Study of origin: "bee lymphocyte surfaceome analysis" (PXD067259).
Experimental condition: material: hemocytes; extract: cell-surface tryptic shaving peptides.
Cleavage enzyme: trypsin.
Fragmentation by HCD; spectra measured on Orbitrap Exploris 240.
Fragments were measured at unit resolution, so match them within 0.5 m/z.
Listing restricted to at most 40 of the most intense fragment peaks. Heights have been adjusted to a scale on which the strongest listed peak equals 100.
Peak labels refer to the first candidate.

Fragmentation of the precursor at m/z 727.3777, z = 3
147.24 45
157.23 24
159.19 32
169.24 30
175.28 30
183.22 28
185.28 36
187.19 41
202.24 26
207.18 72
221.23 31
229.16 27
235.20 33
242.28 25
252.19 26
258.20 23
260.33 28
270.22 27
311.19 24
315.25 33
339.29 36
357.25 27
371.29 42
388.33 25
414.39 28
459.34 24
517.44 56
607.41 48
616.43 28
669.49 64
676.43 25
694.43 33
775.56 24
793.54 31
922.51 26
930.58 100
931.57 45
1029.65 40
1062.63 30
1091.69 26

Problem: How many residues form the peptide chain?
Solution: 21 amino acid residues.

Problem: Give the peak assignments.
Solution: {"147.24": "y1 +K", "260.33": "y2 +L", "388.33": "y3 +Q", "517.44": "y4 +E", "616.43": "y5 +V", "930.58": "y8 +GEQ", "1029.65": "y9 +V", "185.28": "b2 +LA", "607.41": "b6", "793.54": "b8 +SV", "922.51": "b9 +E", "242.28": "y2-H2O", "371.29": "y3-NH3", "676.43": "b7-H2O", "775.56": "b8-H2O", "1062.63": "b11-H2O", "157.23": "a2", "694.43": "b7 or y13++", "931.57": "y8 isotope"}

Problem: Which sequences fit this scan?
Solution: LAEHGVSVEGTAVGEQVEQLK, firm